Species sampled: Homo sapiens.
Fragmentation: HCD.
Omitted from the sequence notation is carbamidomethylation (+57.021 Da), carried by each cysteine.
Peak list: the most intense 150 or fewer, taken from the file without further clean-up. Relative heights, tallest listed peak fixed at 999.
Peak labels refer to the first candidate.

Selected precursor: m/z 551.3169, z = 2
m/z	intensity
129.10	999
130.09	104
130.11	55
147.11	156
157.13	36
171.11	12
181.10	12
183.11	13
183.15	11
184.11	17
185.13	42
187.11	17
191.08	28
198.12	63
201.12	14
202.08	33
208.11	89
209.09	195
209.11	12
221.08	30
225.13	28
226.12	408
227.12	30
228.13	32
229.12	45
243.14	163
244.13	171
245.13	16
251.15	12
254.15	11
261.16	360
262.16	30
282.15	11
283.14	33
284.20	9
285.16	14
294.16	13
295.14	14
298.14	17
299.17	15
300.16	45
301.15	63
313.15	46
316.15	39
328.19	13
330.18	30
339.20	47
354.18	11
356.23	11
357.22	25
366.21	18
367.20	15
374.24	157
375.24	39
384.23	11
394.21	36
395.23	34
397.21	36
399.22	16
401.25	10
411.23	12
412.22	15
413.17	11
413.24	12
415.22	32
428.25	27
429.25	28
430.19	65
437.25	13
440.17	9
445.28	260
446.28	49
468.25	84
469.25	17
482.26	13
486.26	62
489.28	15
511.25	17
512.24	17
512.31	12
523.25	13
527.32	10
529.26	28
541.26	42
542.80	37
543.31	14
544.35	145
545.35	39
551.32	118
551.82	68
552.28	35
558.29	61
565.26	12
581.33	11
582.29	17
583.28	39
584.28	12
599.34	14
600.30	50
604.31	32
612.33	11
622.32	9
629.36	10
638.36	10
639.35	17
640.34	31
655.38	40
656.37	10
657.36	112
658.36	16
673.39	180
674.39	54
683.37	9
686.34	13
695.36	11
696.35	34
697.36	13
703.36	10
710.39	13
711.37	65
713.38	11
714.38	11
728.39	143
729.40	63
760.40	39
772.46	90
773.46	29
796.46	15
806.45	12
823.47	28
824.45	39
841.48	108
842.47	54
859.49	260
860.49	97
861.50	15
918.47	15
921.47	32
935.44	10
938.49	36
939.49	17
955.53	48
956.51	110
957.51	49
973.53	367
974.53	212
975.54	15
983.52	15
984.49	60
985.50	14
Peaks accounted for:
147.11 y1 +K
261.16 y2 +N
374.24 y3 +L
445.28 y4 +A
544.35 y5 +V
673.39 y6 +E
772.46 y7 +V
859.49 y8 +S
973.53 y9 +N
243.14 b2 +KN
330.18 b3 +S
429.25 b4 +V
558.29 b5 +E
657.36 b6 +V
728.39 b7 +A
841.48 b8 +L
955.53 b9 +N
129.10 y1-H2O
130.09 y1-NH3
244.13 y2-NH3
356.23 y3-H2O
357.22 y3-NH3
428.25 y4-NH3
527.32 y5-NH3
655.38 y6-H2O
956.51 y9-NH3
225.13 b2-H2O
226.12 b2-NH3
313.15 b3-NH3
411.23 b4-H2O
412.22 b4-NH3
541.26 b5-NH3
639.35 b6-H2O
640.34 b6-NH3
710.39 b7-H2O
711.37 b7-NH3
823.47 b8-H2O
824.45 b8-NH3
938.49 b9-NH3
401.25 a4
629.36 a6
542.80 prec-NH3++
551.32 prec++
157.13 internal AL-CO
171.11 internal VA
185.13 internal AL
187.11 internal SV
201.12 internal VE-CO
202.08 internal NS
228.13 internal LN
229.12 internal VE
282.15 internal EVA-H2O
283.14 internal NSV-H2O
284.20 internal VAL
298.14 internal SVE-H2O
299.17 internal ALN
300.16 internal EVA
301.15 internal NSV
316.15 internal SVE
328.19 internal VEV
399.22 internal VEVA
415.22 internal SVEV
430.19 internal NSVE
130.11 y1-H2O M+1
227.12 b2-NH3 M+1
245.13 y2-NH3 M+1
262.16 y2 M+1
375.24 y3 M+1
446.28 y4 M+1
543.31 prec-NH3++ M+1
545.35 y5 M+1
551.82 prec++ M+1
658.36 b6 M+1
674.39 y6 M+1
729.40 b7 M+1
773.46 y7 M+1
860.49 y8 M+1
861.50 y8 M+2
957.51 y9-NH3 M+1
974.53 y9 M+1
975.54 y9 M+2
Peptide: KNSVEVALNK (very high)
Mods: none
Calculated mass: 1100.6190 Da
Error: +0.2 ppm
Matched intensity: 79%
From protein: Tyrosine--tRNA ligase, cytoplasmic (YARS1, P54577)
Location: 310-319
Organism: Homo sapiens
Observed mass: 1100.619 Da